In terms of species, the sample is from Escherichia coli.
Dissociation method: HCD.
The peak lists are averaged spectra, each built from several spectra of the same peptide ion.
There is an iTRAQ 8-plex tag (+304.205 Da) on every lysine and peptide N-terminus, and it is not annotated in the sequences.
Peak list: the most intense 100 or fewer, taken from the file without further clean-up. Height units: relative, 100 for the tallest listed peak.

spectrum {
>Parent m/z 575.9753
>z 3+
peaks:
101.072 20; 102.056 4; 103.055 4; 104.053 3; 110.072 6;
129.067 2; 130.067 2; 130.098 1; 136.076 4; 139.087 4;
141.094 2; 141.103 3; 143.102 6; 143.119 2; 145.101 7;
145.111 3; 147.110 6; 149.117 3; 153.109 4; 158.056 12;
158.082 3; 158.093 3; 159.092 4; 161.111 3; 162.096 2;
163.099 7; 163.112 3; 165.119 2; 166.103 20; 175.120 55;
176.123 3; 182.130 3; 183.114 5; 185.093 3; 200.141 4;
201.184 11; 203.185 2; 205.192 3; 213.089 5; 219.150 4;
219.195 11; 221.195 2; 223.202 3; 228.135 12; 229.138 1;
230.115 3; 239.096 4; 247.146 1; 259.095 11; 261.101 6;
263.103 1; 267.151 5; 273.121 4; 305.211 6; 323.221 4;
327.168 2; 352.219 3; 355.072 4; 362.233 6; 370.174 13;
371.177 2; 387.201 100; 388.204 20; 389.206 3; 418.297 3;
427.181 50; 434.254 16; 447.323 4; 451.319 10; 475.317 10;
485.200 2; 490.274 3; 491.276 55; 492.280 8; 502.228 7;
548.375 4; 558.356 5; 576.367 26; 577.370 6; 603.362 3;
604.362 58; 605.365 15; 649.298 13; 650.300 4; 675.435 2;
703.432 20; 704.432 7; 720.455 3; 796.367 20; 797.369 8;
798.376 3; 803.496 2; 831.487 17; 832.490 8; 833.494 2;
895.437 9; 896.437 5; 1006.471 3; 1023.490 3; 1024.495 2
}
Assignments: 175.12 is y1 +R; 387.20 is y3 +PD; 502.23 is y4 +D; 649.30 is y5 +F; 796.37 is y6 +F; 895.44 is y7 +V; 1023.49 is y8 +Q; 434.25 is b1 +E; 491.28 is b2 +G; 604.36 is b3 +I; 703.43 is b4 +V; 831.49 is b5 +Q; 158.09 is y1-NH3; 273.12 is y2-NH3; 370.17 is y3-NH3; 485.20 is y4-NH3; 1006.47 is y8-NH3; 675.44 is a4; 803.50 is a5; 185.09 is int. DP-CO; 200.14 is int. VQ-CO; 213.09 is int. DP; 219.15 is int. VF-CO; 228.14 is int. VQ; 247.15 is int. VF; 263.10 is int. FD; 101.07 is imm(Q); 102.06 is imm(E); 305.21 is whole tag; 176.12 is y1 M+1; 229.14 is int. VQ M+1; 371.18 is y3-NH3 M+1; 388.20 is y3 M+1; 389.21 is y3 M+2; 492.28 is b2 M+1; 605.37 is b3 M+1; 650.30 is y5 M+1; 704.43 is b4 M+1; 797.37 is y6 M+1; 798.38 is y6 M+2; 832.49 is b5 M+1; 833.49 is b5 M+2; 896.44 is y7 M+1; 1024.50 is y8 M+1
Plausible peptides:
* EGIVQVFFDPDR (99%)
Modifications: only the fixed ones
Chemical formula: C72[13C]7H120N19[15N]O23
Theoretical neutral mass: 1724.9040 Da
Cleavages seen: 10 of 11
Order not fixed by the main ion series: P10-D11